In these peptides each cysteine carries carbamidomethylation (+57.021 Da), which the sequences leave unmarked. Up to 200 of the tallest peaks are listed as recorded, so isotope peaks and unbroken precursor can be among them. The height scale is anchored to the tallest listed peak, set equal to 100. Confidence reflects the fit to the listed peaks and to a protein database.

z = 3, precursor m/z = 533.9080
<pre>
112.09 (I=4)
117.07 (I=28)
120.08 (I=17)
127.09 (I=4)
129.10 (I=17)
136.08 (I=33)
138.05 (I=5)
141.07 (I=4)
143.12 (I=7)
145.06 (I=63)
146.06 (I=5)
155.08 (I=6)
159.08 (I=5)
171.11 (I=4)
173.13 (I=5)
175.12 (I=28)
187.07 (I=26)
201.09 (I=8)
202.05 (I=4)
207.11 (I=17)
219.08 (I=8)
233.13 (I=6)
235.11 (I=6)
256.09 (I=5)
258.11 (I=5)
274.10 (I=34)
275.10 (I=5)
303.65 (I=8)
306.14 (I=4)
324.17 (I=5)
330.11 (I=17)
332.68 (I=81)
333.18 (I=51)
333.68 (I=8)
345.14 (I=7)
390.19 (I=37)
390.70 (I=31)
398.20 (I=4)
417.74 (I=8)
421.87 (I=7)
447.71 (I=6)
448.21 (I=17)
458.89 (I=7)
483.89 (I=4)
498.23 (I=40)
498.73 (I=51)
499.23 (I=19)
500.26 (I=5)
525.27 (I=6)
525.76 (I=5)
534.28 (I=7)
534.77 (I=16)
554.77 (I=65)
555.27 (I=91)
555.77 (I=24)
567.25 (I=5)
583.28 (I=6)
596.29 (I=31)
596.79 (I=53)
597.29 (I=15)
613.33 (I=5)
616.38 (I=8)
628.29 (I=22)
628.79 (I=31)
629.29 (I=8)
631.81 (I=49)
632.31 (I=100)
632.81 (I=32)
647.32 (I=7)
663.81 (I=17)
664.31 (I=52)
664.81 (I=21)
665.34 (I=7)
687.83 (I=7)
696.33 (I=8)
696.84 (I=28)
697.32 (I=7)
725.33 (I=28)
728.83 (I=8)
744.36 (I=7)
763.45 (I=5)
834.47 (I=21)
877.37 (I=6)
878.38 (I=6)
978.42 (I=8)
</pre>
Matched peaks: 175.12: y1 | 332.68: y5++ | 390.19: y6++ | 447.71: y7++ | 498.23: y8++ | 554.77: y9++ | 628.29: y10++ | 663.81: y11++ | 145.06: b2 | 274.10: b3 | 345.14: b4 | 500.26: y4-NH3 | 647.32: y5-NH3 | 877.37: y7-NH3 | 978.42: y8-NH3 | 596.29: y10-CH4SO++ | 631.81: y11-CH4SO++ | 256.09: b3-H2O | 117.07: a2 | 258.11: int(GEA) | 112.09: imm(R-NH3) | 120.08: imm(F) | 146.06: b2 isotope | 275.10: b3 isotope | 333.18: y5++ isotope | 333.68: y5++ 2nd isotope | 390.70: y6++ isotope | 628.79: y10++ isotope | 629.29: y10++ 2nd isotope
Assignment: SGEAM[Oxidation]ITDDFGRER (prob. 0.99)
Mods: oxidation on M5 | Molecular formula: C64H102N20O26S | Monoisotopic mass: 1598.6995 Da | Precursor error: +1.7 ppm | Protein: DNA-directed RNA polymerase subunit beta' (rpoC, A0A2S8I1R0) | Residues: 985-998 | Neutral mass: 1598.702 Da

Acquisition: Sample source (organism): Burkholderia sp. H5.7(2011). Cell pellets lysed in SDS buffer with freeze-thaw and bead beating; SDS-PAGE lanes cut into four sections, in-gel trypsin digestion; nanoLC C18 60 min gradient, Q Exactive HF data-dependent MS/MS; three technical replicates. Sample details: strain: SRS-46; genome: SAMN08567954; material: cells; treatment: untreated (no uranium); dose: 0 µM uranium; time: 1 day; medium: 4 M medium with 0.04% yeast extract. Proteolytic enzyme: trypsin.